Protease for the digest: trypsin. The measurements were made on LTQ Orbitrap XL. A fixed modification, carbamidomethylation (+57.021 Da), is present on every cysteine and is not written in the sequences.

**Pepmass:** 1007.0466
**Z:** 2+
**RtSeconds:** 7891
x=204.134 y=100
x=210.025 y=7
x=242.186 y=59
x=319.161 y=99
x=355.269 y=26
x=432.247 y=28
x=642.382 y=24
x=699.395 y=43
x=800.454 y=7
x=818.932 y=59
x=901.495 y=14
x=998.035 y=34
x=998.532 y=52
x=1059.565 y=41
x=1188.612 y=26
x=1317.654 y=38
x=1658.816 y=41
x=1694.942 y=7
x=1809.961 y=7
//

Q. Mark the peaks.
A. 204.13 [y2]; 242.19 [b2]; 319.16 [y3]; 355.27 [b3]; 432.25 [y4]; 642.38 [y6]; 699.40 [y7]; 800.45 [y8]; 901.50 [y9]; 998.04 [p-H2O²⁺]; 998.53 [p-NH3²⁺]; 1059.57 [y11]; 1188.61 [y12]; 1317.65 [y13]; 1658.82 [y17]; 1694.94 [b17]; 1809.96 [b18]

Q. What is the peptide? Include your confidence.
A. LKIGNGLEEGTTTGPLIDGK - 99%